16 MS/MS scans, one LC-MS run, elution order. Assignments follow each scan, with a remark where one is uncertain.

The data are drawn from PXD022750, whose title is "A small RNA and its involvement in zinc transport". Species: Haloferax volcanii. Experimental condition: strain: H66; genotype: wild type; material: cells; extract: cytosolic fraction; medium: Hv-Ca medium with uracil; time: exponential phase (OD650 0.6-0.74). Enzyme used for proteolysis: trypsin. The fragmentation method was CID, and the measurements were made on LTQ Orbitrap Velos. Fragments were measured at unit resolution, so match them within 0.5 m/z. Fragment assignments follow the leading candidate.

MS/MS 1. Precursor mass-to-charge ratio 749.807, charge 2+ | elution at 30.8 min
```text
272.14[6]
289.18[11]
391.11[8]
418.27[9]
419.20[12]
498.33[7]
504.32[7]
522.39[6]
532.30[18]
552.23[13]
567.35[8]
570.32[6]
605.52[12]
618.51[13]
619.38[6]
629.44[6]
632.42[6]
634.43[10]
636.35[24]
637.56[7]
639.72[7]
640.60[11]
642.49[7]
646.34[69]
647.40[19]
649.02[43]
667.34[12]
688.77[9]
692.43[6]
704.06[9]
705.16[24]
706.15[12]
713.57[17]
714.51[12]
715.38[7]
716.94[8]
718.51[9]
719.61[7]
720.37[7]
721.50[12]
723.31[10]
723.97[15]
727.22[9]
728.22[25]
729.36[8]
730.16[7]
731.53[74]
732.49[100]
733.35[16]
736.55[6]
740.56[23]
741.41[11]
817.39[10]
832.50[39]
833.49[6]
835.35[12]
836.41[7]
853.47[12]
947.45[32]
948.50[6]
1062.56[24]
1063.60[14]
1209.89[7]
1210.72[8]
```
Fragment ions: 272.14 = b3-H2O, 289.18 = y3, 418.27 = y4, 419.20 = b4-H2O, 532.30 = y5, 552.23 = b5, 605.52 = y11++, 629.44 = y6-NH3, 646.34 = y6, 647.40 = y6 isotope, 649.02 = y12++, 667.34 = b6, 692.43 = y13++, 832.50 = y8, 833.49 = y8 isotope, 835.35 = b8-H2O, 853.47 = b8, 947.45 = y9, 948.50 = y9 isotope, 1062.56 = y10, 1063.60 = y10 isotope
Ranking:
1. DSSFDDSVNNEGGR (high)
Mods: none
Matched intensity: 39%

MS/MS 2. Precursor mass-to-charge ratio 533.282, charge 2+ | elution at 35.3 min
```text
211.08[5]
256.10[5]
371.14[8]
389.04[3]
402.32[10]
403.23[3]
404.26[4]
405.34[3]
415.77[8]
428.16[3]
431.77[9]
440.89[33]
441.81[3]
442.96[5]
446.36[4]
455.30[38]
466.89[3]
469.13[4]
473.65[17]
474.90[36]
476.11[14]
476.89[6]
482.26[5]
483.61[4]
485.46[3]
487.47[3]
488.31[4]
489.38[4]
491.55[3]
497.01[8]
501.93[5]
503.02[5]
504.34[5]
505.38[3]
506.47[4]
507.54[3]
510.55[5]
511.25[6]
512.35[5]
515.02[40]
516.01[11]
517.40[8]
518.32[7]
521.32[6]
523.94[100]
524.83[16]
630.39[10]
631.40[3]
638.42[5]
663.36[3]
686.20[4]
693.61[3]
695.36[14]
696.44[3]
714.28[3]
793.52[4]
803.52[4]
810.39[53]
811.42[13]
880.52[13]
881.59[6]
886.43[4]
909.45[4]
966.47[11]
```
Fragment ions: 256.10 = b3, 371.14 = b4, 428.16 = b5, 455.30 = y9++, 474.90 = y10-H2O++, 523.94 = parent-H2O++, 630.39 = b7-H2O, 638.42 = y6, 695.36 = y7, 696.44 = y7 isotope, 810.39 = y8, 811.42 = y8 isotope, 909.45 = y9, 966.47 = y10
Ranking:
1. VGVN(+0.98)GYGTIGK (high)
Mods: deamidation on N4
Matched intensity: 47%

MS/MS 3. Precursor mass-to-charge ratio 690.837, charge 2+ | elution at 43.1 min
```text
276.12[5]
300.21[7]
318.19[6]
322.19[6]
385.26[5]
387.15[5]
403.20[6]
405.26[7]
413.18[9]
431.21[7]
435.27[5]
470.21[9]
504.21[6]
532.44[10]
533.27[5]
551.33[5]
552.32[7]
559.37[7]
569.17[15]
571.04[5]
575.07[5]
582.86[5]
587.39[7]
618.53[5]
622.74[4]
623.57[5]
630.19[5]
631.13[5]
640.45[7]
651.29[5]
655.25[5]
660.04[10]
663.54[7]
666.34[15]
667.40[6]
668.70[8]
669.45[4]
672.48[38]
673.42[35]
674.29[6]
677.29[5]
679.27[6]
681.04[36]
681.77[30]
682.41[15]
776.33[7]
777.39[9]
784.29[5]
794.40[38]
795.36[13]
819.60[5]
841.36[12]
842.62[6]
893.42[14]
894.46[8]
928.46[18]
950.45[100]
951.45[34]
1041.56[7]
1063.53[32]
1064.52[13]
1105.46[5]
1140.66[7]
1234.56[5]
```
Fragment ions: 276.12 = y2, 300.21 = b3-H2O, 318.19 = b3, 387.15 = y3-H2O, 403.20 = a4, 405.26 = y3, 413.18 = b4-H2O, 431.21 = b4, 470.21 = b5-H2O, 532.44 = y9++, 552.32 = y4, 569.17 = b6-H2O, 582.86 = y10++, 587.39 = b6, 640.45 = y11++, 666.34 = y5, 667.40 = y5 isotope, 681.77 = parent-H2O++, 776.33 = y6-H2O, 777.39 = y6-NH3, 794.40 = y6, 795.36 = y6 isotope, 893.42 = y7, 894.46 = y7 isotope, 950.45 = y8, 951.45 = y8 isotope, 1063.53 = y9, 1064.52 = y9 isotope, 1105.46 = b10, 1234.56 = b11
Ranking:
1. TN(+0.98)TIGVQNFEEK (high)
Mods: deamidation on N2
Matched intensity: 58%

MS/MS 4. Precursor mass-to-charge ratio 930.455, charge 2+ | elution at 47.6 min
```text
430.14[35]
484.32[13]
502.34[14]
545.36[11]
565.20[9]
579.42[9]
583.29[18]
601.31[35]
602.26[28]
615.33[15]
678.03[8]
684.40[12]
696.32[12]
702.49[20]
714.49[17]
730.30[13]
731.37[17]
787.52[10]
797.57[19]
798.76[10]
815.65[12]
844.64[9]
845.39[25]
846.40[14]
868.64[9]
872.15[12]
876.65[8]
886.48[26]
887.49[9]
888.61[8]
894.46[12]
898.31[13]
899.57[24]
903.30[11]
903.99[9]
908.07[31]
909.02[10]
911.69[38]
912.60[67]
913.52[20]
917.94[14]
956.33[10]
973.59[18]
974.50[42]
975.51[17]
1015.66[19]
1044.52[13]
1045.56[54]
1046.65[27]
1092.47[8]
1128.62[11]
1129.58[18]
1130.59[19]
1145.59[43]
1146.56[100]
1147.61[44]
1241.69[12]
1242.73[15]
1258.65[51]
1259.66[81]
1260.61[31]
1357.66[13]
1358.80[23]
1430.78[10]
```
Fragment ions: 430.14 = y4, 484.32 = b5-H2O, 502.34 = b5, 545.36 = y5, 583.29 = b6-H2O, 601.31 = b6, 696.32 = b7-H2O, 714.49 = b7, 731.37 = y7, 787.52 = a8, 797.57 = b8-H2O, 798.76 = b8-H2O isotope, 815.65 = b8, 845.39 = y8, 846.40 = y8 isotope, 868.64 = b9-H2O, 886.48 = b9, 887.49 = b9 isotope, 974.50 = y9, 975.51 = y9 isotope, 1015.66 = b10, 1045.56 = y10, 1046.65 = y10 isotope, 1128.62 = y11-H2O, 1129.58 = b11, 1146.56 = y11, 1147.61 = y11 isotope, 1241.69 = b12-NH3 or y12-H2O, 1258.65 = b12, 1259.66 = y12, 1260.61 = y12 isotope, 1358.80 = y13, 1430.78 = b14
Ranking:
1. VSSDLVITAENEGN(+0.98)GPTR (high)
Mods: deamidation on N14
Matched intensity: 61%

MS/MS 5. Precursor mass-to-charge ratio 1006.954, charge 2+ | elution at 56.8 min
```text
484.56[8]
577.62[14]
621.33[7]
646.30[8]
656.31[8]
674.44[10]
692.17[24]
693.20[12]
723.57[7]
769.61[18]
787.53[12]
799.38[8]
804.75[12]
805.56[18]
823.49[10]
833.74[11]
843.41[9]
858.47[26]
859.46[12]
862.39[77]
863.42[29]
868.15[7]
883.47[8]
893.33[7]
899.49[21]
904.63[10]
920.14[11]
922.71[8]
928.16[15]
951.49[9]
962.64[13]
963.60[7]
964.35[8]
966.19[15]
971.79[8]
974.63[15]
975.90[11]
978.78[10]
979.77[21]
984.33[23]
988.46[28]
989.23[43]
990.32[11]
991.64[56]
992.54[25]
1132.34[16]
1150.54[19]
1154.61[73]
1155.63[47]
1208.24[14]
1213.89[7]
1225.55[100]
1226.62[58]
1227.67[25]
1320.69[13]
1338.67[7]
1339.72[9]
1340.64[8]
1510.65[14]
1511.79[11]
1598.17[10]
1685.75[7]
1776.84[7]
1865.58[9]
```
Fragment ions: 646.30 = a7, 656.31 = b7-H2O, 674.44 = b7, 692.17 = y6, 693.20 = y6 isotope, 769.61 = b8-H2O, 787.53 = b8, 799.38 = y15++, 805.56 = y7, 858.47 = b9, 859.46 = b9 isotope, 862.39 = y8, 863.42 = y8 isotope, 899.49 = y17++, 991.64 = y9, 992.54 = y9 isotope, 1150.54 = b11, 1154.61 = y10, 1155.63 = y10 isotope, 1225.55 = y11, 1226.62 = y11 isotope, 1320.69 = b13, 1338.67 = y12, 1510.65 = y14, 1511.79 = y14 isotope, 1776.84 = b17-H2O
Ranking:
1. VDLSSGDIAYEGIDDEDAK as its M+1 isotope (high)
Mods: none
Matched intensity: 60%

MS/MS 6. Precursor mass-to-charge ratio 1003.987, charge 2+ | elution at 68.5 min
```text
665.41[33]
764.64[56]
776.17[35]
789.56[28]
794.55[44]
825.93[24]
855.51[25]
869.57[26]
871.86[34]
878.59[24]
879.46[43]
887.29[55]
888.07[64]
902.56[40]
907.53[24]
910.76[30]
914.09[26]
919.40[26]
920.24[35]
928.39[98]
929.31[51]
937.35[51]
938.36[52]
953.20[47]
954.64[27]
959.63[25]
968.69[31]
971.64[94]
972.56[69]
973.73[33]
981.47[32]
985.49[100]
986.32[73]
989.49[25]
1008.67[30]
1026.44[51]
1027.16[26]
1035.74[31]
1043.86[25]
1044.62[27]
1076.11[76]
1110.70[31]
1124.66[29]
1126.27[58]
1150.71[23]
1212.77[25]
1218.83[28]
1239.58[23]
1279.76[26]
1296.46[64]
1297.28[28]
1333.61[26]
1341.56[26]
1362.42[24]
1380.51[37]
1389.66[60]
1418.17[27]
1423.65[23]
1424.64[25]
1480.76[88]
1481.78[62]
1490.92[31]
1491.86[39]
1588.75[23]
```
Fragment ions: 665.41 = y5, 794.55 = y6, 825.93 = y15++, 907.53 = y7, 971.64 = b10, 972.56 = b10 isotope, 1035.74 = y8, 1150.71 = y9, 1212.77 = b12, 1279.76 = y10, 1341.56 = b13, 1423.65 = y12, 1424.64 = y12 isotope, 1480.76 = y13, 1481.78 = y13 isotope
Ranking:
1. ILEAVGGSEDQIEFVEDR as its M+1 isotope (high)
Mods: none
Matched intensity: 24%

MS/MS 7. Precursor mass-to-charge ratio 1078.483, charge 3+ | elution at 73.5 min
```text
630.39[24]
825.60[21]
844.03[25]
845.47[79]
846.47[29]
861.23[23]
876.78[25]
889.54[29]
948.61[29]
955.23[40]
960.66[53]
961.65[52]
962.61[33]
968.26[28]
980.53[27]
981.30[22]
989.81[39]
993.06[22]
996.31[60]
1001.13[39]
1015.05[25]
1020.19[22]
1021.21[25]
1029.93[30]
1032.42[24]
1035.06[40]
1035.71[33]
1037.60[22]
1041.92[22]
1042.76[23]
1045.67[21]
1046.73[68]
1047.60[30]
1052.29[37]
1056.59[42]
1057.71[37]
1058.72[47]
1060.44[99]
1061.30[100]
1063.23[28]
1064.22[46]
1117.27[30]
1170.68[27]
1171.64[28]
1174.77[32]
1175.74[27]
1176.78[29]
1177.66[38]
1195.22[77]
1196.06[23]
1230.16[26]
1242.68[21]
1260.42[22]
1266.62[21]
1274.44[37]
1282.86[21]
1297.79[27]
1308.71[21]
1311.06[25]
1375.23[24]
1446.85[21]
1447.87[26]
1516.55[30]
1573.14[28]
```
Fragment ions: 845.47 = y8, 846.47 = y8 isotope, 1032.42 = b22++, 1037.60 = y20++, 1170.68 = y11, 1195.22 = y24++, 1274.44 = b14, 1516.55 = y31++
Ranking:
1. LSVSVTGAENGSGDSASLADDEPDIPDPM(+15.99)NAGK as its M+1 isotope (low)

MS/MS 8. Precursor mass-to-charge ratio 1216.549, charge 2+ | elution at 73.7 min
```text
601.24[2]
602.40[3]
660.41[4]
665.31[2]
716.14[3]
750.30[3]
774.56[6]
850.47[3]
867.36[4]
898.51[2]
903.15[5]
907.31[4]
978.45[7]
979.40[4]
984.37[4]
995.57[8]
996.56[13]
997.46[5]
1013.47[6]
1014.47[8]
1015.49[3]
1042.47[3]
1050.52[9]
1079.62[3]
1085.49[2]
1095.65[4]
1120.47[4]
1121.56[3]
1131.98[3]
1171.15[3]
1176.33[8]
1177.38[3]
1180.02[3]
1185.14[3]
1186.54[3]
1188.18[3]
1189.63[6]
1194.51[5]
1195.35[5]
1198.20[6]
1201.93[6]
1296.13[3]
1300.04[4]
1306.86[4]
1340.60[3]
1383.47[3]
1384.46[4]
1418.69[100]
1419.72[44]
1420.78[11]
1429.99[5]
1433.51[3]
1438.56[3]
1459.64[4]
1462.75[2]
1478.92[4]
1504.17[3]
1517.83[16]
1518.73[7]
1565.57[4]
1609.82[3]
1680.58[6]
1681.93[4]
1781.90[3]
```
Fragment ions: 602.40 = y5, 996.56 = b9-H2O, 1014.47 = b9, 1015.49 = b9 isotope, 1050.52 = y9, 1085.49 = y20++, 1121.56 = y10, 1418.69 = y13, 1419.72 = y13 isotope, 1517.83 = y14, 1518.73 = y14 isotope, 1781.90 = y16
Ranking:
1. FN(+0.98)SDDATYVPISAFEGDNIAER (fairly high)
Mods: deamidation on N2
Matched intensity: 50%

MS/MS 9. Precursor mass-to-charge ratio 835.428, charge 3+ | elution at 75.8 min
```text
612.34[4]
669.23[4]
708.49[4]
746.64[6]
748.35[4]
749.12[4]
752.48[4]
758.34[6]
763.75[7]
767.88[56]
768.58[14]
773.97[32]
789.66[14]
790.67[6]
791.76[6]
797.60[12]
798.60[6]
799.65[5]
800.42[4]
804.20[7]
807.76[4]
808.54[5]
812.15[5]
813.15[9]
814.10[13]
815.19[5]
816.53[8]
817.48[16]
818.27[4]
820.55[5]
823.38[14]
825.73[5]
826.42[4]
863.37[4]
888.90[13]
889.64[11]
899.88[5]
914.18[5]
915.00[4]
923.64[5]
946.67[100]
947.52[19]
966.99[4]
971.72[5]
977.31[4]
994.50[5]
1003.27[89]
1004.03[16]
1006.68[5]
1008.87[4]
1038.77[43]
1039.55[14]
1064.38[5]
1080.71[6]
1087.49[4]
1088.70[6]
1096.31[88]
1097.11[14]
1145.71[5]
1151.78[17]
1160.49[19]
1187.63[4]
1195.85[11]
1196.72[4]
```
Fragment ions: 612.34 = b6, 773.97 = y20+++, 797.60 = y21+++, 888.90 = y15++, 946.67 = y16++, 1003.27 = y17++, 1038.77 = y18++, 1096.31 = y19++, 1160.49 = y20++, 1187.63 = y10, 1195.85 = y21++
Ranking:
1. IAQDAIDDM(+15.99)VLDVTLDDDLLRK as its M+1 isotope (fairly high)
Mods: oxidation on M9
Matched intensity: 50%

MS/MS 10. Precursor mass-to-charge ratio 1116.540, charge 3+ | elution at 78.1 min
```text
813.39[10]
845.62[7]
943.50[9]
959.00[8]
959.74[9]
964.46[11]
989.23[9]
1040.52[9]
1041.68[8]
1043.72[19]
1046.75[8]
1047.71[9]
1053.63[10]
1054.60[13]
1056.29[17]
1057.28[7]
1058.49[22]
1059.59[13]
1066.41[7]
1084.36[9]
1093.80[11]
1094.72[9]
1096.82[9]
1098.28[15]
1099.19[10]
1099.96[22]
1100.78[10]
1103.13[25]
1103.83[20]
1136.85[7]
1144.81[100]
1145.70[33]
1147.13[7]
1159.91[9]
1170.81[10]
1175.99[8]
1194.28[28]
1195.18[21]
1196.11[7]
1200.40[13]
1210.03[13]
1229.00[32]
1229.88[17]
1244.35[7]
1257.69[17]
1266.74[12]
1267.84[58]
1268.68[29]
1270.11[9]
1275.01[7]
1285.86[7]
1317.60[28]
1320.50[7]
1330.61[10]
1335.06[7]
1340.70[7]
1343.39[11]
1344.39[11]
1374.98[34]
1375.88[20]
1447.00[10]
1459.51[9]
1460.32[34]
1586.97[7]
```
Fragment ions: 813.39 = y7, 845.62 = y23+++, 989.23 = y18++, 1040.52 = b10-H2O, 1041.68 = b10-H2O isotope, 1046.75 = y19++, 1058.49 = b10, 1059.59 = b10 isotope, 1144.81 = y21++, 1194.28 = y22++, 1210.03 = b23++, 1267.84 = y23++, 1317.60 = y24++, 1374.98 = y25++
Ranking:
1. GQELGLDVFVPVDDKGEFTEQGGDYAGTFVR as its M+2 isotope (medium)
2. GQELGLDVFVPVDDKGEFTEQ(+0.98)GGDYAGTFVR as its M+1 isotope (very low)
The extra dalton could be deamidation or an isotope peak.

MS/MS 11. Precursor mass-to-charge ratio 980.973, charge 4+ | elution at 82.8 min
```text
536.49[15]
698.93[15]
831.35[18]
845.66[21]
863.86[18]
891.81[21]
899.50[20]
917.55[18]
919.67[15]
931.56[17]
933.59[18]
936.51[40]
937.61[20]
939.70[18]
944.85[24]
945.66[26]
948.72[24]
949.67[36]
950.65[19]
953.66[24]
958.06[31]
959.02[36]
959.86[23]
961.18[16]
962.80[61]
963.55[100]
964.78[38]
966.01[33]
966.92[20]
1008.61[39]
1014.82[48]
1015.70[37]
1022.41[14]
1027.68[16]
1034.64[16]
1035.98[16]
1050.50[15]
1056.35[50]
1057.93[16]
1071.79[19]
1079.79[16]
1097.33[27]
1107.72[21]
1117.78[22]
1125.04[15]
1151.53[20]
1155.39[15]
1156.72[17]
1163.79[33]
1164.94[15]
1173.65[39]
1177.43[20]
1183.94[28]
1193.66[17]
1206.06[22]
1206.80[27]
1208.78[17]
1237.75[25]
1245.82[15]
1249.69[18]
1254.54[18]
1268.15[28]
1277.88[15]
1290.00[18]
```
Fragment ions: none made
Ranking: unassigned

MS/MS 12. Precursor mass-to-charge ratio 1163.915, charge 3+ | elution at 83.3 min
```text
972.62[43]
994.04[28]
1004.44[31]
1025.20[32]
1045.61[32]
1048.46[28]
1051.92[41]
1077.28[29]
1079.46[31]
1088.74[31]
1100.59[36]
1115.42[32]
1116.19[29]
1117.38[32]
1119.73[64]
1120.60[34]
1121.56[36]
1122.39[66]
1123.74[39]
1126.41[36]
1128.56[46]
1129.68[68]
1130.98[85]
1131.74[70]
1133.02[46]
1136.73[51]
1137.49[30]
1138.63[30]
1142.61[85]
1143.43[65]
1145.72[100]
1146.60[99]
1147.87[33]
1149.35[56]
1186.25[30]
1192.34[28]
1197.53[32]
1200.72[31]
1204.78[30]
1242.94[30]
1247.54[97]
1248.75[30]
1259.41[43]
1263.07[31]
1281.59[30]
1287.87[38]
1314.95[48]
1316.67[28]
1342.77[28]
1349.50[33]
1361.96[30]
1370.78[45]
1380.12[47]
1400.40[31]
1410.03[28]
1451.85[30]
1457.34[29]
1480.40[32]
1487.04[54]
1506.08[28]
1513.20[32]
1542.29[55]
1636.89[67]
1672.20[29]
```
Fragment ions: 972.62 = y10, 1088.74 = y22++, 1119.73 = y11, 1120.60 = y11 isotope, 1121.56 = b22++, 1247.54 = y13, 1487.04 = b30++, 1672.20 = b34++
Ranking:
1. VGDTVSIEDGQLVQGTIDEDAVGAFGGEIVDALAK as its M+1 isotope (very low)
2. VGDTVSIEDGQLVQ(+0.98)GTIDEDAVGAFGGEIVDALAK (very low)
3. VGDTVSIEDGQ(+0.98)LVQGTIDEDAVGAFGGEIVDALAK (very low)

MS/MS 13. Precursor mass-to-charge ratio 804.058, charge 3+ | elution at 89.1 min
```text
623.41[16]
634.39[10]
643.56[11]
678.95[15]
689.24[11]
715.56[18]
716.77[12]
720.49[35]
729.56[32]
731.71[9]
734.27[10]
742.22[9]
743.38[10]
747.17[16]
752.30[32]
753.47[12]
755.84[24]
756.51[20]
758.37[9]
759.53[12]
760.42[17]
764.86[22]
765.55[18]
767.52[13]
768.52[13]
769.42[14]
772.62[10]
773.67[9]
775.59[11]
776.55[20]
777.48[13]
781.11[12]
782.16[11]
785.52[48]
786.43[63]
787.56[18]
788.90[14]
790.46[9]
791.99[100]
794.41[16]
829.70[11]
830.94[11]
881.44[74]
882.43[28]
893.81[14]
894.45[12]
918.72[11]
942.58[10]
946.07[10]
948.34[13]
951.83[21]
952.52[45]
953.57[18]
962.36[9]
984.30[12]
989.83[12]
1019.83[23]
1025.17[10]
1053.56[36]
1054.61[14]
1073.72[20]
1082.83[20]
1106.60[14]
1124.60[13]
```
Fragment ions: 623.41 = y5, 643.56 = b13++, 678.95 = b14++, 720.49 = b15-H2O++, 729.56 = b15++, 752.30 = y6, 753.47 = y6 isotope, 829.70 = b17++, 881.44 = y7, 882.43 = y7 isotope, 942.58 = b9-NH3 or b19-H2O++, 952.52 = y8, 953.57 = y8 isotope, 1025.17 = b20++, 1053.56 = y9, 1082.83 = b21++, 1106.60 = y10-H2O, 1124.60 = y10
Ranking:
1. EKDGVLM(+15.99)GLLAAAATAEEDFDAR as its M+1 isotope (high)
Mods: oxidation on M7
Matched intensity: 35%

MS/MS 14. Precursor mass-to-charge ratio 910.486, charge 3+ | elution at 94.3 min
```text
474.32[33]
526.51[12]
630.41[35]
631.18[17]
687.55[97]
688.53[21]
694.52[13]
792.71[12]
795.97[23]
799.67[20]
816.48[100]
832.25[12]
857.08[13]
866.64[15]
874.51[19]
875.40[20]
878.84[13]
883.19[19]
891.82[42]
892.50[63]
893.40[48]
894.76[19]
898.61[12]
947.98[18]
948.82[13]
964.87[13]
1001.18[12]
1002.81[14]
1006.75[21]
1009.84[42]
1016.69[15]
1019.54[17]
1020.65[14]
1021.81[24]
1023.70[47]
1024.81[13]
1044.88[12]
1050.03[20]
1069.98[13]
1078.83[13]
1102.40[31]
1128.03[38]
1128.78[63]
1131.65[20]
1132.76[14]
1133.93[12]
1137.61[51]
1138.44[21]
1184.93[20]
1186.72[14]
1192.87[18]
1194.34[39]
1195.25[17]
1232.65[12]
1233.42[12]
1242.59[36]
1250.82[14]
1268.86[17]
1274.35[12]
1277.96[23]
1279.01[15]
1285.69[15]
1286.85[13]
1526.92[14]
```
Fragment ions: 474.32 = y4, 526.51 = b5, 630.41 = y6, 799.67 = b17++, 816.48 = y8, 857.08 = b18++, 891.82 = b19-H2O++, 1009.84 = y21++, 1016.69 = y10, 1021.81 = b21++, 1023.70 = b11, 1024.81 = b11 isotope, 1050.03 = b22++, 1078.83 = b23++, 1102.40 = y23++, 1128.03 = b24++, 1131.65 = y11, 1132.76 = y11 isotope, 1137.61 = y24++, 1186.72 = b12, 1192.87 = b25++, 1194.34 = y25++, 1242.59 = b26++, 1250.82 = y26++, 1277.96 = b27++, 1285.69 = b13, 1286.85 = b13 isotope, 1526.92 = b16
Ranking:
1. DLILANAGAAIYVAGLADSLEGGVEVAR as its M+1 isotope (fairly high)
Mods: none
Matched intensity: 50%

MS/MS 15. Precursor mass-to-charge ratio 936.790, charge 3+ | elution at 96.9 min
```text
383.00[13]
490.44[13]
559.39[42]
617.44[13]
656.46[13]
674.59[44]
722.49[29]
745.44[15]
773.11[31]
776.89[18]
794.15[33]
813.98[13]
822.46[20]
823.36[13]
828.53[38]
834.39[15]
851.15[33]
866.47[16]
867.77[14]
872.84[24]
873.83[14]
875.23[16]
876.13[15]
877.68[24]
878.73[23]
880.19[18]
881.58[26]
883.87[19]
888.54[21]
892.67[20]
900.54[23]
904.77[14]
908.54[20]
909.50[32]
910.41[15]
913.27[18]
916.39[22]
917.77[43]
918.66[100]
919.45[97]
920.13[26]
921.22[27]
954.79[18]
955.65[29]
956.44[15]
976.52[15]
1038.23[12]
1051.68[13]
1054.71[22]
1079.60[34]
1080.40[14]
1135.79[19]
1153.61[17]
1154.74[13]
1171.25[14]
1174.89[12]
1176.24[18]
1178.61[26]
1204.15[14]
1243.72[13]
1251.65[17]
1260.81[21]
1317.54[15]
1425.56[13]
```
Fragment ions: 794.15 = b17++, 822.46 = b18++, 866.47 = b9-H2O, 877.68 = y17++, 888.54 = y8, 913.27 = y18++, 955.65 = a10, 1051.68 = y9, 1054.71 = b11, 1135.79 = b12-H2O, 1153.61 = b12, 1154.74 = b12 isotope, 1176.24 = y24++, 1317.54 = b27++
Ranking:
1. LVEDLGASVVAVSDSSGGIYDPDGLDTR as its M+1 isotope (medium)

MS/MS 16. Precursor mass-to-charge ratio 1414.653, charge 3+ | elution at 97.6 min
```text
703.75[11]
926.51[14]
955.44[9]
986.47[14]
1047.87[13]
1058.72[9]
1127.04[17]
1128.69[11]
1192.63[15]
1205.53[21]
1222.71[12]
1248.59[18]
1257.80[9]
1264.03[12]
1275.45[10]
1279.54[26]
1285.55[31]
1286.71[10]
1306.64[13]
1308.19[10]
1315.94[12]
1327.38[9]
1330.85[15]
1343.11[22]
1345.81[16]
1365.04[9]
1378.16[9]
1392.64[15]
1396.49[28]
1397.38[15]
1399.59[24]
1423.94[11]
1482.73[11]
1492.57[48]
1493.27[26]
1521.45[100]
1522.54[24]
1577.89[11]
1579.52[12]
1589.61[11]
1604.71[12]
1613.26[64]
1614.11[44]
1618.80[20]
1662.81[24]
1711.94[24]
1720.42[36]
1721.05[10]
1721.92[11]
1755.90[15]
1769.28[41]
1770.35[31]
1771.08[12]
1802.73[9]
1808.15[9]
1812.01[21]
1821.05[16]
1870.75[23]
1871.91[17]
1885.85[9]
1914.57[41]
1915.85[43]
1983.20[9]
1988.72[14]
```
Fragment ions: 986.47 = y8, 1127.04 = y19++, 1205.53 = y21++, 1257.80 = b14, 1285.55 = y11, 1286.71 = y11 isotope, 1399.59 = y25++, 1492.57 = y26++, 1618.80 = b32-H2O++, 1769.28 = y32++, 1870.75 = y34++ or b20-H2O
Ranking:
1. GAGDLSTTVDVALGWDATTGVVSDTLWEHLADAYAFDEDR as its M+2 isotope (very low)
2. VAIDESGTMTEEADDYAGLSADEAREAIVSDLDDAGALLDK (very low)
Another sequence also explains some of the peaks.